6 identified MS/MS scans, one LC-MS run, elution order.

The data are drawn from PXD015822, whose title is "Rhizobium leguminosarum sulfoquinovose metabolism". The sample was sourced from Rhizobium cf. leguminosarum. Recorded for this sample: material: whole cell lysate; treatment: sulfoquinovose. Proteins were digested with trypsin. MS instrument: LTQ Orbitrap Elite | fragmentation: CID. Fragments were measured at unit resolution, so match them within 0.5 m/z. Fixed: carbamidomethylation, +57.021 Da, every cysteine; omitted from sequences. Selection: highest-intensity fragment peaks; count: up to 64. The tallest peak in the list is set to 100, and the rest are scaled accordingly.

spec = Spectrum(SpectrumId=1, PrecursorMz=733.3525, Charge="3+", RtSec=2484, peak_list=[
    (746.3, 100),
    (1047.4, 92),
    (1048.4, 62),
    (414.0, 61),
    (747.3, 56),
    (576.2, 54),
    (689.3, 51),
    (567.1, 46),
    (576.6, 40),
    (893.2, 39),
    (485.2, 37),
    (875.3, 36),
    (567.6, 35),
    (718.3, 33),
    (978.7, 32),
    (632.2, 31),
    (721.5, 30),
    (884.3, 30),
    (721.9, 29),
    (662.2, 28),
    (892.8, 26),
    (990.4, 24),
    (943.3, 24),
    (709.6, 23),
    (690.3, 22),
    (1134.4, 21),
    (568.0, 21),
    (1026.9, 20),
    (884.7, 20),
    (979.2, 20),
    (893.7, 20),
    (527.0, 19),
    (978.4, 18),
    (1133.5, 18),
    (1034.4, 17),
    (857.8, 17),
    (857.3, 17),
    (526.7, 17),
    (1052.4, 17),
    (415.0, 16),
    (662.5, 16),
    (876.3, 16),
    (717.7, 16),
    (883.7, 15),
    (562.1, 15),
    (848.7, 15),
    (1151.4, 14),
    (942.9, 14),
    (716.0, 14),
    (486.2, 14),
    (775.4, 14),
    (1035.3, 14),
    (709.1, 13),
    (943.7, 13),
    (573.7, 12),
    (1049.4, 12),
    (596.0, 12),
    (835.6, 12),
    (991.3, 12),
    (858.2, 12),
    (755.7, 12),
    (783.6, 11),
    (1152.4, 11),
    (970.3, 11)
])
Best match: ELASQGHNTNVGDEGGFAPGLK
Estimated confidence: high, 99%
Interpreted peaks: {"414.0": "y4", "415.0": "y4 isotope", "485.2": "y5", "486.2": "y5 isotope", "526.7": "b10^2", "573.7": "y12^2", "576.2": "b11^2", "632.2": "y6", "662.2": "b13^2", "689.3": "y7", "690.3": "y7 isotope", "717.7": "b14-18^2", "746.3": "y8", "747.3": "y8 isotope", "783.6": "b16^2", "835.6": "y17^2", "857.8": "b17^2", "875.3": "y9", "876.3": "y9 isotope", "893.2": "b18^2", "942.9": "y19^2", "978.7": "y20^2", "990.4": "y10", "991.3": "y10 isotope", "1034.4": "b10-18", "1047.4": "y11", "1048.4": "y11 isotope", "1052.4": "b10", "1133.5": "b11-18", "1151.4": "b11", "1152.4": "b11 isotope"}

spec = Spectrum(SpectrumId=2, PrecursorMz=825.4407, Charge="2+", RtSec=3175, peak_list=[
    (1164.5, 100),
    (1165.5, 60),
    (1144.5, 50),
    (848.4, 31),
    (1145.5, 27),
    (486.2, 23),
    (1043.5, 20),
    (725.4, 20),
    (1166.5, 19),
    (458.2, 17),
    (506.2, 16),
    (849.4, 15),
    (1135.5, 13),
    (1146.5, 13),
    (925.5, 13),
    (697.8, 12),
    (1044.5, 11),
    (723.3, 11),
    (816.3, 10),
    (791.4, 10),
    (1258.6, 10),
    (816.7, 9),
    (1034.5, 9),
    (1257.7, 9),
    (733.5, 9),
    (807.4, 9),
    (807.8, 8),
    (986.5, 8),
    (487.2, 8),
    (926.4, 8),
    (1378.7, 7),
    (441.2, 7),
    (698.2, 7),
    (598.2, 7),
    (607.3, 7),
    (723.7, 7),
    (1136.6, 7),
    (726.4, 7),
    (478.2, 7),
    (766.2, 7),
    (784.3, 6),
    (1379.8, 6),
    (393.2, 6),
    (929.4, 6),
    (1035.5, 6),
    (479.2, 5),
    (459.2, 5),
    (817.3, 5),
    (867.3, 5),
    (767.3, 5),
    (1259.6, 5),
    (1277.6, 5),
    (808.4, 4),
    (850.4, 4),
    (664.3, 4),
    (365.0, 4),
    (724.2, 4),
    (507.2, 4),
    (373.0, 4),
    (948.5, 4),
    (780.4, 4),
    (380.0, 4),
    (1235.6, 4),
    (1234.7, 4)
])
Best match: ALAHITGGGFPENIPR
Estimated confidence: high, 99%
Interpreted peaks: {"393.2": "b4", "506.2": "b5", "507.2": "b5 isotope", "607.3": "b6", "664.3": "b7", "697.8": "y13^2", "725.4": "y6", "726.4": "y6 isotope", "733.5": "y14^2", "816.3": "p-18^2", "925.5": "b10", "926.4": "b10 isotope", "986.5": "y9", "1043.5": "y10", "1044.5": "y10 isotope", "1144.5": "y11", "1145.5": "y11 isotope", "1257.7": "y12", "1378.7": "b14", "1379.8": "b14 isotope"}

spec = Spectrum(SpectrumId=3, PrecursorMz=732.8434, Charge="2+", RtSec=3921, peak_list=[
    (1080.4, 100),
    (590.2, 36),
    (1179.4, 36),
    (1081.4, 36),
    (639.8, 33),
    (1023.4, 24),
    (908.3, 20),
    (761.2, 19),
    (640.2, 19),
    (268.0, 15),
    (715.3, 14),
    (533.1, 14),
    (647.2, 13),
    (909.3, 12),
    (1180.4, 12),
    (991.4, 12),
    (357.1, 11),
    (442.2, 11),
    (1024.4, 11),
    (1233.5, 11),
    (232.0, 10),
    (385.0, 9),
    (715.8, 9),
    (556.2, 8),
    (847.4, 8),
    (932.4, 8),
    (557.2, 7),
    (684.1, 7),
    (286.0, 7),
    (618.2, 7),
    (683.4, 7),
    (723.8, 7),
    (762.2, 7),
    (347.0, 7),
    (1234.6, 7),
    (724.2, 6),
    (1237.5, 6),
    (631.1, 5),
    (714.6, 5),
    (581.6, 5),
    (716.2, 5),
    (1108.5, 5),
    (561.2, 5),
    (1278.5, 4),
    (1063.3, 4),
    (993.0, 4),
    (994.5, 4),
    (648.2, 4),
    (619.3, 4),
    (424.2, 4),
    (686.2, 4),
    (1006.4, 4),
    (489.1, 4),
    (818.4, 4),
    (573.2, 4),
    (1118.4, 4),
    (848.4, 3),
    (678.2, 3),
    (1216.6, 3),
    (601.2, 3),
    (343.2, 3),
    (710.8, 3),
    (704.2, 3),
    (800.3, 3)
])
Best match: VSVVGDFNNWDGR
Estimated confidence: high, 99%
Interpreted peaks: {"232.0": "y2", "268.0": "b3-18", "286.0": "b3", "347.0": "y3", "357.1": "a4", "385.0": "b4", "424.2": "b5-18", "442.2": "b5", "533.1": "y4", "557.2": "b6", "590.2": "y10^2", "639.8": "y11^2", "647.2": "y5", "648.2": "y5 isotope", "686.2": "b7-18", "704.2": "b7", "723.8": "p-18^2", "761.2": "y6", "762.2": "y6 isotope", "800.3": "b8-18", "818.4": "b8", "908.3": "y7", "909.3": "y7 isotope", "932.4": "b9", "1006.4": "y8-17", "1023.4": "y8", "1024.4": "y8 isotope", "1063.3": "y9-17", "1080.4": "y9", "1081.4": "y9 isotope", "1118.4": "b10", "1179.4": "y10", "1180.4": "y10 isotope", "1216.6": "b11-17", "1233.5": "b11", "1234.6": "b11 isotope", "1278.5": "y11"}

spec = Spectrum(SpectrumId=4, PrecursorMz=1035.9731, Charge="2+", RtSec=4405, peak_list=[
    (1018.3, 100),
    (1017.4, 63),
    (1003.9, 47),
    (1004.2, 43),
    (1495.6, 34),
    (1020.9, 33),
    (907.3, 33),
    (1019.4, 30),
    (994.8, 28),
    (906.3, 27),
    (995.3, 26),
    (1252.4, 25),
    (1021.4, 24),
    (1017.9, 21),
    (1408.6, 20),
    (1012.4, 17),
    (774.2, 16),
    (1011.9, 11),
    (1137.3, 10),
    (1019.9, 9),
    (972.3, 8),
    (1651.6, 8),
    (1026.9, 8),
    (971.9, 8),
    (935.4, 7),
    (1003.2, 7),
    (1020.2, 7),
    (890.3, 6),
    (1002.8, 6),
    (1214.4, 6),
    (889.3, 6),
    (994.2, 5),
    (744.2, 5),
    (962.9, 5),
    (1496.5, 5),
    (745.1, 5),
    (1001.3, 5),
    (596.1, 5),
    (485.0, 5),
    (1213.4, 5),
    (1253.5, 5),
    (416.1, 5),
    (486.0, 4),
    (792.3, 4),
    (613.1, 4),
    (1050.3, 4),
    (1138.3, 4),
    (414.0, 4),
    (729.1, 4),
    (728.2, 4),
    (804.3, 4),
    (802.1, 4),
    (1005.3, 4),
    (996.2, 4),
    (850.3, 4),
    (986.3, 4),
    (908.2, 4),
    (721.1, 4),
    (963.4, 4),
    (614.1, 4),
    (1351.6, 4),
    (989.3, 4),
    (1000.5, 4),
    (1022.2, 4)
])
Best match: YGAQGVSGVDSDMNMLEAAR
Estimated confidence: fairly high, 85%
Interpreted peaks: {"802.1": "b9-17", "804.3": "y7", "890.3": "y17^2", "906.3": "a10", "935.4": "y8", "1021.4": "b11", "1022.2": "b11 isotope", "1026.9": "p-18^2", "1050.3": "y9", "1137.3": "y10", "1138.3": "y10 isotope", "1252.4": "y11", "1253.5": "y11 isotope", "1351.6": "y12", "1408.6": "y13", "1495.6": "y14", "1496.5": "y14 isotope", "1651.6": "y16"}

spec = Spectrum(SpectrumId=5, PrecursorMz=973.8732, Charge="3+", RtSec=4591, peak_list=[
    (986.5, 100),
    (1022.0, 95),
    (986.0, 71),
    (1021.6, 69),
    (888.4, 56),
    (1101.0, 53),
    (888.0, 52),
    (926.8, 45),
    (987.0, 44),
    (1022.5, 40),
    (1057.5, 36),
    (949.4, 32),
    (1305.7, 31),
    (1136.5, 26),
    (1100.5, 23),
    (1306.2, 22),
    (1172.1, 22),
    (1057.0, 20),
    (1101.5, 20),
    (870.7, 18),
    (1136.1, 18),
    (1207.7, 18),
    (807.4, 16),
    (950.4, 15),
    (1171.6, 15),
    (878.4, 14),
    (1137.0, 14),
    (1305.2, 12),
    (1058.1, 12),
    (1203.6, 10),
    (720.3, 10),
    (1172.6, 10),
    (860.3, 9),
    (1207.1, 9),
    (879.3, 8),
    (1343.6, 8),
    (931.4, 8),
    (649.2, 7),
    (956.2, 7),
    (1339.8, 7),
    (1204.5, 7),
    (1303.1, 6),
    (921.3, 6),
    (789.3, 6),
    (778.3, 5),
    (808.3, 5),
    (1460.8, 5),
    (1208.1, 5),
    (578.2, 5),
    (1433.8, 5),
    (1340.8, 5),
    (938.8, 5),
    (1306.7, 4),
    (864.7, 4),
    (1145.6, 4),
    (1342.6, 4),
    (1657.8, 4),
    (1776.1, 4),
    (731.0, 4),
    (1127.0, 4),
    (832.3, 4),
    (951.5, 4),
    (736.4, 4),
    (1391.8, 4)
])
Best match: AAPAPVAAASAAPVPPAAVPEFRPVEAVPAK
Estimated confidence: fairly high, 90%
Interpreted peaks: {"578.2": "b7", "649.2": "b8", "720.3": "b9", "789.3": "b10-18", "807.4": "b10", "808.3": "b10 isotope", "870.7": "y27^3", "878.4": "b11", "879.3": "b11 isotope", "888.4": "y17^2", "926.8": "y29^3", "931.4": "b12-18", "949.4": "b12", "950.4": "b12 isotope", "986.5": "y19^2", "1022.0": "y20^2", "1057.5": "y21^2", "1101.0": "y22^2", "1136.5": "y23^2", "1145.6": "b14", "1172.1": "y24^2", "1207.7": "y25^2", "1303.1": "b28^2", "1305.7": "y27^2"}

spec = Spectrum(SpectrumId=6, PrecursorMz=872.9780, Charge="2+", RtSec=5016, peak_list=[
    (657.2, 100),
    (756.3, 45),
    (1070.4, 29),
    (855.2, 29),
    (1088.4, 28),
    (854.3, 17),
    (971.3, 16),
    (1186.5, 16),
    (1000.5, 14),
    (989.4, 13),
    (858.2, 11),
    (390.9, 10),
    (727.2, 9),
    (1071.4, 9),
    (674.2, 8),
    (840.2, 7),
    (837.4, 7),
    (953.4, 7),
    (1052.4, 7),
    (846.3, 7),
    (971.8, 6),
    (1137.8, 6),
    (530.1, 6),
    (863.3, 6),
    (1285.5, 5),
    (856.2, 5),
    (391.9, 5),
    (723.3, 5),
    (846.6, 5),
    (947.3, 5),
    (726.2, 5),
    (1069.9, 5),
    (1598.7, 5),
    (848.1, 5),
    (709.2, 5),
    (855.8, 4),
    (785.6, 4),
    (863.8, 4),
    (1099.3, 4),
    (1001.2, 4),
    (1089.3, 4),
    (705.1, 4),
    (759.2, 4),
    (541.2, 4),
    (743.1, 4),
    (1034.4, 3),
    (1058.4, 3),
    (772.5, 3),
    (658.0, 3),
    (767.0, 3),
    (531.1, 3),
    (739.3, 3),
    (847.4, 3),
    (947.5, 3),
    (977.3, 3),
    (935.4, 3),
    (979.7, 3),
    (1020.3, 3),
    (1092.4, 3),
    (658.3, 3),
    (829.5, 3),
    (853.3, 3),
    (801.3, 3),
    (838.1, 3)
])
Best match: TVASTVDAMIVPGSGLVK
Estimated confidence: fairly high, 90%
Interpreted peaks: {"541.2": "b6-18", "657.2": "y7", "658.0": "y7 isotope", "674.2": "b7", "727.2": "b8-18", "739.3": "y8-17", "756.3": "y8", "858.2": "b9-18", "863.8": "p-18^2", "971.3": "b10-18", "989.4": "b10", "1000.5": "y10", "1070.4": "b11-18", "1071.4": "y11", "1088.4": "b11", "1089.3": "b11 isotope", "1186.5": "y12", "1285.5": "y13", "1598.7": "b17"}